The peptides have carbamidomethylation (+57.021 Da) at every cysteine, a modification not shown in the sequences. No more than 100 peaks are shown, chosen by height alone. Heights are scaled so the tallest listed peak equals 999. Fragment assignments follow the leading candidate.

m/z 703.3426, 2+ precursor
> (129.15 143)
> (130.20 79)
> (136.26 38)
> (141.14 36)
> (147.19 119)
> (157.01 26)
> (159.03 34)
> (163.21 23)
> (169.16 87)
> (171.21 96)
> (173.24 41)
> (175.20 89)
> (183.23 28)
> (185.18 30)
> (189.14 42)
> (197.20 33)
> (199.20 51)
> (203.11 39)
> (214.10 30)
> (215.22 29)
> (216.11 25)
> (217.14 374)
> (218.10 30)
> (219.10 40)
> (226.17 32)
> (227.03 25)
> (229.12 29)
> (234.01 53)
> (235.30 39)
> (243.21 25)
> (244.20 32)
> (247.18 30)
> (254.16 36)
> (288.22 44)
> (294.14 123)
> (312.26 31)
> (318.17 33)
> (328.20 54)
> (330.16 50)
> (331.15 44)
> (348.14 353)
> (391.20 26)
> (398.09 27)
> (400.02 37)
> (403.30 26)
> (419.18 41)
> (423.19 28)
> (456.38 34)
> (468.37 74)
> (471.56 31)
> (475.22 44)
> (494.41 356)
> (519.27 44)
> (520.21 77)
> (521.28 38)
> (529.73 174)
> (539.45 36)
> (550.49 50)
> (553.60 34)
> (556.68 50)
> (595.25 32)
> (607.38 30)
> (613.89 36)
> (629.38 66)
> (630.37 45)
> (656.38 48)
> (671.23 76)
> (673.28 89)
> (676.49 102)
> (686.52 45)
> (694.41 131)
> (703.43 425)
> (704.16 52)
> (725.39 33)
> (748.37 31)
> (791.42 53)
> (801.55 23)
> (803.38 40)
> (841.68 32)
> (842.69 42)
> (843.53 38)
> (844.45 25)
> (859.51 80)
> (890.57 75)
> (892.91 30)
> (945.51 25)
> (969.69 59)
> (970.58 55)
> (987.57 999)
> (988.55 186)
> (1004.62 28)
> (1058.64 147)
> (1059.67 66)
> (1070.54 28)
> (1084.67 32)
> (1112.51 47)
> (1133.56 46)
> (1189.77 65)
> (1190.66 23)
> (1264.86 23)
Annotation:
y1	147.19
y2	294.14
y3	423.19
y5	676.49
y6	791.42
y7	890.57
y8	987.57
y8++	494.41
y9	1058.64
y9++	529.73
b2	217.14
b3	348.14
b4	419.18
b10	1112.51
y1-H2O	129.15
b2-H2O	199.20
b3-H2O	330.16
a2	189.14
a4	391.20
parent-H2O++	694.41
y8 M+1	988.55
y9 M+1	1059.67
Candidate: TDMAPVDRPEFK (prob. 99%)
Molecular formula: C61H96N16O20S | Precursor mass error: -0.1 ppm | Bond coverage: 9 of 11 | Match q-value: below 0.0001 | Source protein: Sorbitol utilization protein SOU2 (MSMEG_3604, A0QYB9) | Neutral mass: 1404.671 Da

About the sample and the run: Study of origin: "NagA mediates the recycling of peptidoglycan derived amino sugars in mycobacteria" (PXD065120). Species sampled: Mycolicibacterium smegmatis. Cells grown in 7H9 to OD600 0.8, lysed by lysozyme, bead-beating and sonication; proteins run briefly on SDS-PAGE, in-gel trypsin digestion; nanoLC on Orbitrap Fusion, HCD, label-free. Conditions of this sample: material: whole cells; medium: Middlebrook 7H9; time: mid-exponential phase (OD600 0.8); genotype: wild type. Proteolysis: trypsin. The spectra were recorded on Orbitrap Fusion. Expect fragment mass errors of up to 0.5 m/z.